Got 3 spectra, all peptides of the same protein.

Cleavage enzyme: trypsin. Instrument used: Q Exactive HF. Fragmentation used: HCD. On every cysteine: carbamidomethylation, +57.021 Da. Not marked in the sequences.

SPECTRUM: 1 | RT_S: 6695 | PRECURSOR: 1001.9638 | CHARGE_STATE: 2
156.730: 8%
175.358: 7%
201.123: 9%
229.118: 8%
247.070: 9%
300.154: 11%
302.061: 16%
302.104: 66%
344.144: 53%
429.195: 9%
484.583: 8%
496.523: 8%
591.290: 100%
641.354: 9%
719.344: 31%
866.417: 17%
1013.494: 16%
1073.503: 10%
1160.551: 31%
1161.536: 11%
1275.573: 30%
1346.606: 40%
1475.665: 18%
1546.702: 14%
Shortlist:
1. VEDLAEADFFFQPGFDR (confidence 0.99)
Labelled peaks: 591.290: y5, 719.344: y6, 866.417: y7, 1013.494: y8, 1160.551: y9, 1275.573: y10, 1346.606: y11, 1475.665: y12, 1546.702: y13, 229.118: b2, 344.144: b3, 201.123: a2, 300.154: internal-DLA

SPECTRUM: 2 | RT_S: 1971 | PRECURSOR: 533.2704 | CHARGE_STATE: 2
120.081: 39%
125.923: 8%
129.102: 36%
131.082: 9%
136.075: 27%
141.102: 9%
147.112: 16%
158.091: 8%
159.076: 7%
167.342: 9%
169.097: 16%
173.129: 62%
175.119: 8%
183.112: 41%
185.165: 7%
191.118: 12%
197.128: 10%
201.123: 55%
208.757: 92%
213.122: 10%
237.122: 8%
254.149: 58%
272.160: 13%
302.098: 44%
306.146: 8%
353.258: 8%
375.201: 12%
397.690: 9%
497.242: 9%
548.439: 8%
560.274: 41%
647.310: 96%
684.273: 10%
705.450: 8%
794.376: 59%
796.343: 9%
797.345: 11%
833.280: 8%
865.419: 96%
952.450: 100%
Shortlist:
1. ISAFSGQNNK (confidence 0.99)
Labelled peaks: 147.112: y1, 375.201: y3, 560.274: y5, 647.310: y6, 794.376: y7, 397.690: y7++, 865.419: y8, 952.450: y9, 201.123: b2, 272.160: b3, 129.102: y1-H2O, 183.112: b2-H2O, 254.149: b3-H2O, 173.129: a2, 131.082: internal-SA-CO, 159.076: internal-SA, 306.146: internal-SAF, 120.081: F immonium

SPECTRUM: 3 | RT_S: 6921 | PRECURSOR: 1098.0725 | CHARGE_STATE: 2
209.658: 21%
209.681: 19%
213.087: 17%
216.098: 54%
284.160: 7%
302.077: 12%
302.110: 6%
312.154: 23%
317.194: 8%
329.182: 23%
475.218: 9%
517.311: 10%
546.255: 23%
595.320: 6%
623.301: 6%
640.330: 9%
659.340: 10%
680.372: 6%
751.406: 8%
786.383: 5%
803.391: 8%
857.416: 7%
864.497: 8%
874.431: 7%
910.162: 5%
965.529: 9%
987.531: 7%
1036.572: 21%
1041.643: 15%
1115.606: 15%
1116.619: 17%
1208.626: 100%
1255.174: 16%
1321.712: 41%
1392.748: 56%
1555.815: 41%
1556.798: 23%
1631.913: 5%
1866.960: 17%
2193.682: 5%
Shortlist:
1. TNLPDVYAIGDATLAYSIAAR (confidence 0.99)
Labelled peaks: 317.194: y3, 517.311: y5, 680.372: y6, 751.406: y7, 864.497: y8, 1036.572: y10, 1208.626: y12, 1321.712: y13, 1392.748: y14, 1555.815: y15, 1866.960: y18, 216.098: b2, 329.182: b3, 640.330: b6, 803.391: b7, 874.431: b8, 312.154: b3-NH3, 623.301: b6-NH3, 213.087: internal-PD, 475.218: internal-PDVY, 546.255: internal-PDVYA, 659.340: internal-PDVYAI

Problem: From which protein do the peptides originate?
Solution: FAD-dependent oxidoreductase (BSQ49_09185, A0A3S6QVU3, Liquorilactobacillus hordei).

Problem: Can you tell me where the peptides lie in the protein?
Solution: ISAFSGQNNK (228-237), TNLPDVYAIGDATLAYSIAAR (286-306), VEDLAEADFFFQPGFDR (434-450).

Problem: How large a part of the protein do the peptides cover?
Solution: 48/471 residues (10%).